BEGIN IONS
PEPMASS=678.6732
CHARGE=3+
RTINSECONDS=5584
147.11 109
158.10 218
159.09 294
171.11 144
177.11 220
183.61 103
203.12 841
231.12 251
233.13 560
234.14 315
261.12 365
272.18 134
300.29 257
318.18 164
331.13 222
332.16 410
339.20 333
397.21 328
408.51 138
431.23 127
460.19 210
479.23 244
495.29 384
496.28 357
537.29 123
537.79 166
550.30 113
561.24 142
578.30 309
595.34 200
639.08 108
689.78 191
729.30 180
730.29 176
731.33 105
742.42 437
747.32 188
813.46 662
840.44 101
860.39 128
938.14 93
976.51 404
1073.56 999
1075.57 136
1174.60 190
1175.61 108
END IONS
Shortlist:
- MVNDTWITPYAFVVYSK - 0.99
Elemental formula: C97H140N20O26S | Observed mass: 2032.998 Da
Annotated peaks: y1 at 147.11 | W immonium at 159.09 | a2 at 203.12 | b2 at 231.12 | int(PY-CO) at 233.13 | y2 at 234.14 | int(PY) at 261.12 | int(AFV) at 318.18 | int(NDT) at 331.13 | int(PYA) at 332.16 | y3 at 397.21 | b4 at 460.19 | int(PYAF) at 479.23 | y4 at 496.28 | y9²⁺ at 537.29 | b5 at 561.24 | int(PYAFV) at 578.30 | y5 at 595.34 | b6-H2O at 729.30 | b6-NH3 at 730.29 | y6 at 742.42 | b6 at 747.32 | y7 at 813.46 | b7 at 860.39 | y8 at 976.51 | y9 at 1073.56 | y10 at 1174.60

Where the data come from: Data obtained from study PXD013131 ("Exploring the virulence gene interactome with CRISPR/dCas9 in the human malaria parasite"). The specimen is from Plasmodium falciparum 3D7. Conditions of this sample: strain: 3D7. The proteins underwent trypsin digestion. Acquisition details: instrument Q Exactive HF-X, fragmentation HCD.